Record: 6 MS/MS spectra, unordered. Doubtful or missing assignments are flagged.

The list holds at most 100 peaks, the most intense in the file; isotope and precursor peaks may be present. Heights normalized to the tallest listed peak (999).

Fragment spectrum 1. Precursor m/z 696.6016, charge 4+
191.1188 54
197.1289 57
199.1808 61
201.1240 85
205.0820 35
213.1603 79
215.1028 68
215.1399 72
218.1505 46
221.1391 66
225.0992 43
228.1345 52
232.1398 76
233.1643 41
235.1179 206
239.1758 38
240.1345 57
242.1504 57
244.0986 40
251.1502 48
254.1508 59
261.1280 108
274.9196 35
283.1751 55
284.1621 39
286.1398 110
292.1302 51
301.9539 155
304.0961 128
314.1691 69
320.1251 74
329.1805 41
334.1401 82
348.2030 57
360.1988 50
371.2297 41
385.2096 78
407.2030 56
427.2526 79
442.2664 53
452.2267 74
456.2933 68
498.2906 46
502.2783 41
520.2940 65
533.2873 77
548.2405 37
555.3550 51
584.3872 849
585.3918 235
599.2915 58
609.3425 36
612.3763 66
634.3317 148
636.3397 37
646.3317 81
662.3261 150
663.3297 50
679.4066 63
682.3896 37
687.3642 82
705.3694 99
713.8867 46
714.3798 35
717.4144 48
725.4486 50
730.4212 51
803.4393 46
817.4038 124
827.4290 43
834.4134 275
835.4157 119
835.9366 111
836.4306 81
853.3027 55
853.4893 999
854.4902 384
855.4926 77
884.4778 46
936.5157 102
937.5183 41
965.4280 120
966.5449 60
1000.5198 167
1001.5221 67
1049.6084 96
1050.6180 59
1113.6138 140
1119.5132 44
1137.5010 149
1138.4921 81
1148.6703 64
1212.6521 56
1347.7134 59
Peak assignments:
- 201.1240: y2-NH3
- 213.1603: VL internal
- 215.1028: DV internal
- 218.1505: y2
- 228.1345: IN internal
- 235.1179: PH internal
- 242.1504: a3
- 251.1502: HI internal
- 261.1280: LM[+15.9949] internal
- 286.1398: ADV internal
- 304.0961: MGD internal
- 314.1691: DVV internal
- 320.1251: GDF internal
- 334.1401: DFA internal
- 348.2030: PHI internal
- 360.1988: VLM[+15.9949] internal
- 385.2096: ADVV internal
- 407.2030: b4
- 427.2526: y8 2+
- 502.2783: b5-H2O
- 520.2940: b5
- 533.2873: PHINA internal
- 584.3872: y5
- 585.3918: y5 13C
- 634.3317: b6
- 662.3261: PHINAE internal
- 663.3297: PHINAE internal 13C
- 682.3896: y6-NH3
- 687.3642: b7-H2O
- 705.3694: b7
- 713.8867: y13 2+
- 834.4134: b8
- 835.4157: b8 13C
- 853.4893: y8
- 854.4902: y8 13C
- 855.4926: y8 13C2
- 1000.5198: y9
- 1001.5221: y9 13C
- 1049.6084: y10-CH4SO
- 1050.6180: y10-CH4SO 13C
- 1113.6138: y10
- 1137.5010: b11
Candidate peptides:
  ATPHINAEMGDFADVVLM[+15.9949]PGDPLRAK picked at isotope +2 [90%]

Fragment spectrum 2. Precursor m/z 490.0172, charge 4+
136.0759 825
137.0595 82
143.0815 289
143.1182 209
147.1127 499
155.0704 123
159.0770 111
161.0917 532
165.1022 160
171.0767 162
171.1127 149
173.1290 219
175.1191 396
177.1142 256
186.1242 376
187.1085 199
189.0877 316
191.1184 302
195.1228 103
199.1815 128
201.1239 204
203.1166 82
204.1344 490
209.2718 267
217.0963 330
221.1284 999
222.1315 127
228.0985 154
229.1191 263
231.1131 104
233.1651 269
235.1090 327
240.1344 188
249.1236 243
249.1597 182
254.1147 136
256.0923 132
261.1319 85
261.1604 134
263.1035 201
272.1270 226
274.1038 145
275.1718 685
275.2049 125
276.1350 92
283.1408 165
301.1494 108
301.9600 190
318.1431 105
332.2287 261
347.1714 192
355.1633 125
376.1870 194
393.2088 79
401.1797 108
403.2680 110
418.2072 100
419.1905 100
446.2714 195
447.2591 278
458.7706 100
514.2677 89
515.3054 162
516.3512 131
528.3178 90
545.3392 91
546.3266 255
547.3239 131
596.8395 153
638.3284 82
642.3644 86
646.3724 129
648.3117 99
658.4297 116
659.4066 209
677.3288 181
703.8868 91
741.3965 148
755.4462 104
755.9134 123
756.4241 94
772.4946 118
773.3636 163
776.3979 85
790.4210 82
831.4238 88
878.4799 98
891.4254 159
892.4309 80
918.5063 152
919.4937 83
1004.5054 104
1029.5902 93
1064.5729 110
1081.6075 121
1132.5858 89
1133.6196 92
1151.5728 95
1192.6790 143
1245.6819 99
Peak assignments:
- 136.0759: immonium Y
- 147.1127: y1
- 161.0917: a2
- 171.0767: b2-H2O
- 186.1242: y2-H2O
- 187.1085: y2-NH3
- 189.0877: b2
- 204.1344: y2
- 272.1270: b3-H2O
- 275.1718: y3
- 376.1870: FLD internal
- 401.1797: ERD internal
- 403.2680: y4
- 419.1905: b4-H2O
- 458.7706: y8 2+
- 515.3054: y9 2+
- 516.3512: y5
- 596.8395: y10 2+
- 646.3724: y11 2+
- 703.8868: y12 2+
- 919.4937: y16-NH3 2+
- 1151.5728: b10-H2O
- 1192.6790: y10
Candidate peptides:
  TSTFLDVYIERDLKAGK picked at isotope +1 [99%]

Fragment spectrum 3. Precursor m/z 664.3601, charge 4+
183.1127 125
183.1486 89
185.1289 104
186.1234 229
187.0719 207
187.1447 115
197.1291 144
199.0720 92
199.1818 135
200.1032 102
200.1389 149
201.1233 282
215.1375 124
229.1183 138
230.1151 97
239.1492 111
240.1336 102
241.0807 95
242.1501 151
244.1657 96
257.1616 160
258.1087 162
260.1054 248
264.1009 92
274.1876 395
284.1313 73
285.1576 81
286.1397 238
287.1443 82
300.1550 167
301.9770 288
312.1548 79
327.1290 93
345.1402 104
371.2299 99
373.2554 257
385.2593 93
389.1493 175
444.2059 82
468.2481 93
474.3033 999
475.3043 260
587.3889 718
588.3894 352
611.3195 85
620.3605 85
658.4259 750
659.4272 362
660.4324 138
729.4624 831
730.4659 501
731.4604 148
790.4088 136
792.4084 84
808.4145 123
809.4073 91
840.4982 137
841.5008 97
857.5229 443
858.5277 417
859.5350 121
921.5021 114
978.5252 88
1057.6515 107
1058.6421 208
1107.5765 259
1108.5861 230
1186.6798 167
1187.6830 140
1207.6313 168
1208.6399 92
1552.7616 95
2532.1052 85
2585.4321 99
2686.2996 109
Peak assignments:
- 183.1127: SL-H2O internal
- 185.1289: AL internal
- 186.1234: b2
- 187.0719: GE internal
- 187.1447: LT-CO internal
- 197.1291: LT-H2O internal
- 200.1032: QA internal
- 201.1233: SL internal
- 215.1375: LT internal
- 229.1183: EV internal
- 230.1151: QE-CO internal
- 242.1501: IQ internal
- 257.1616: y2-NH3
- 258.1087: QE internal
- 260.1054: MQ internal
- 274.1876: y2
- 286.1397: GEV internal
- 287.1443: GEV internal 13C
- 300.1550: LGE internal
- 327.1290: QES-H2O internal
- 345.1402: QES internal
- 373.2554: y3
- 389.1493: MQE internal
- 474.3033: y4
- 475.3043: y4 13C
- 587.3889: y5
- 588.3894: y5 13C
- 658.4259: y6
- 659.4272: y6 13C
- 660.4324: y6 13C2
- 729.4624: y7
- 730.4659: y7 13C
- 790.4088: b8-H2O
- 808.4145: b8
- 840.4982: y8-NH3
- 841.5008: y8-NH3 13C
- 857.5229: y8
- 858.5277: y8 13C
- 859.5350: y8 13C2
- 921.5021: b9
- 978.5252: b10
- 1107.5765: b11
- 1108.5861: b11 13C
- 1186.6798: y11
- 1187.6830: y11 13C
Candidate peptides:
  GKLTYTGSLGEVMQESIQAALTVVR picked at isotope +3 [98%]

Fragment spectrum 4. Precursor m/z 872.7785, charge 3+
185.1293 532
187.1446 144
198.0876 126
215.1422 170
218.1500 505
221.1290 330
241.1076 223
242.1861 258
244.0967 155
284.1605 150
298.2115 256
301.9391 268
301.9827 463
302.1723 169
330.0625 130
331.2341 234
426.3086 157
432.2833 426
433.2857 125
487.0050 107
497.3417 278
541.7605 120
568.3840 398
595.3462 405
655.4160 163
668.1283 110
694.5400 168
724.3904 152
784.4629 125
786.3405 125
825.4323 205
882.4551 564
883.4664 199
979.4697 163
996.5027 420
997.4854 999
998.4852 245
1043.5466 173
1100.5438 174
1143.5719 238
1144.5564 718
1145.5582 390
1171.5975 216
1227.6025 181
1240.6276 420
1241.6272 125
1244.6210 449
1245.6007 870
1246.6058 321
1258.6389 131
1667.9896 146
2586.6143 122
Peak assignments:
- 185.1293: b2
- 218.1500: y2
- 242.1861: LK internal
- 284.1605: SLT-H2O internal
- 298.2115: b3
- 302.1723: SLT internal
- 331.2341: y3
- 426.3086: b4
- 432.2833: y4
- 433.2857: y4 13C
- 497.3417: b5
- 568.3840: b6
- 595.3462: y5
- 655.4160: b7
- 724.3904: y6
- 784.4629: b8
- 825.4323: y7
- 882.4551: y8
- 883.4664: y8 13C
- 979.4697: y9-NH3
- 996.5027: y9
- 1043.5466: b11
- 1143.5719: y10
- 1171.5975: b13
- 1227.6025: y11-NH3
- 1240.6276: b14-H2O
- 1241.6272: b14-H2O 13C
- 1244.6210: y11
- 1258.6389: b14
Candidate peptides:
  ALLKAASEGSDGASLTFNGTEYTIAK picked at isotope +1 [80%]
  ALLKAASEGSDGASLTFN[+0.9840]GTEYTIAK [15%]
The 1 Da shift has two readings: isotope or deamidation.

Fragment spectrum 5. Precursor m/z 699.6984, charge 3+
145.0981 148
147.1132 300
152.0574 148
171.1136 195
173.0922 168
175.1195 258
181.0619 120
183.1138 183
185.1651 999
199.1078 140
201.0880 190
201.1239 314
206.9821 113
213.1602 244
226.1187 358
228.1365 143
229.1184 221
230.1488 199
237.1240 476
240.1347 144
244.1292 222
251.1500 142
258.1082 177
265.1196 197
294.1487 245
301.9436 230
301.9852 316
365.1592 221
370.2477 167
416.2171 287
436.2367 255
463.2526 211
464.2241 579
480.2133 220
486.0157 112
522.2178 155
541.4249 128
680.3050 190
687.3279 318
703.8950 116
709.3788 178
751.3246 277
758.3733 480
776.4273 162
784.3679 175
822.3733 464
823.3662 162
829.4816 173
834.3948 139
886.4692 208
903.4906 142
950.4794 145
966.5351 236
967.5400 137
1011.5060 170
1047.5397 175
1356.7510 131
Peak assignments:
- 147.1132: y1
- 226.1187: b3-H2O
- 230.1488: y2-CH4SO
- 244.1292: b3
- 258.1082: AEG internal
- 294.1487: y2
- 370.2477: QIK internal
- 416.2171: y4-CH4SO
- 480.2133: y4
- 522.2178: TYEQ internal
- 680.3050: y6
- 687.3279: y7-CH4SO
- 751.3246: y7
- 758.3733: y8-CH4SO
- 822.3733: y8
- 886.4692: y9-CH4SO
- 950.4794: y9
- 1047.5397: b10
Candidate peptides:
  AATYEQIKAAVKAAAEGEM[+15.9949]K picked at isotope +1 [90%]

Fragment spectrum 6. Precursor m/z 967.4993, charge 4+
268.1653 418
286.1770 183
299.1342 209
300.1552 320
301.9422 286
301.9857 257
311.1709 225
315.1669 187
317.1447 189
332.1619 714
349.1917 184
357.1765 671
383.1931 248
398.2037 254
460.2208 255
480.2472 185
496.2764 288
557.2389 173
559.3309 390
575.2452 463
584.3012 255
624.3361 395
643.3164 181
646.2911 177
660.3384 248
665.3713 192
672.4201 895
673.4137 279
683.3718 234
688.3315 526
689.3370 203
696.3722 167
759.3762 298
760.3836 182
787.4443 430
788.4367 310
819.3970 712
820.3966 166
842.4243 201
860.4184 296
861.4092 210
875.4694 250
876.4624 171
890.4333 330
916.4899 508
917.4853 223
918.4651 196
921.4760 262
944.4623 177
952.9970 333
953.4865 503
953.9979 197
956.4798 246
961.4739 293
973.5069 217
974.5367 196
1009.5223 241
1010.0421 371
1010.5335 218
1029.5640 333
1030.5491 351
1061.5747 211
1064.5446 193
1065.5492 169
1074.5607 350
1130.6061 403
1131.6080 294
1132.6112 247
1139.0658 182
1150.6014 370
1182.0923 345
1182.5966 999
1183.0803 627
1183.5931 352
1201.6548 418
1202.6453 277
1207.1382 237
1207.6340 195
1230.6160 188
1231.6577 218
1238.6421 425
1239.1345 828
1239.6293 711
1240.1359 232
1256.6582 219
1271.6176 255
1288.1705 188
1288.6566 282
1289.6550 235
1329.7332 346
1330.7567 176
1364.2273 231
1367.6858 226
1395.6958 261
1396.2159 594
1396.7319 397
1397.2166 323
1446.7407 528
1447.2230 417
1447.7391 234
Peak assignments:
- 268.1653: b3-CH4SO
- 286.1770: IAT internal
- 300.1552: DIA internal
- 315.1669: GGTV internal
- 317.1447: TGGT internal
- 332.1619: b3
- 357.1765: LQD internal
- 460.2208: b4
- 557.2389: b5-H2O
- 559.3309: y5
- 575.2452: b5
- 624.3361: b6-CH4SO
- 660.3384: a6
- 688.3315: b6
- 689.3370: b6 13C
- 759.3762: b7
- 760.3836: b7 13C
- 842.4243: b8-H2O
- 860.4184: b8
- 956.4798: b9-NH3
- 973.5069: b9
- 1074.5607: b10
- 1183.0803: y21 2+
- 1230.6160: y22-H2O 2+
- 1271.6176: b13-H2O
- 1447.2230: y27 2+
Candidate peptides:
  AM[+15.9949]LQDIATLTGGTVISEEIGMELEKATLEDMGQAKR picked at isotope +1 [85%]

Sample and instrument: Experimental condition: organism: microbial community (aerobic granular sludge); extract: cation exchange resin layer extraction, protein. The protease here was trypsin. For these measurements the instrument was Q Exactive HF.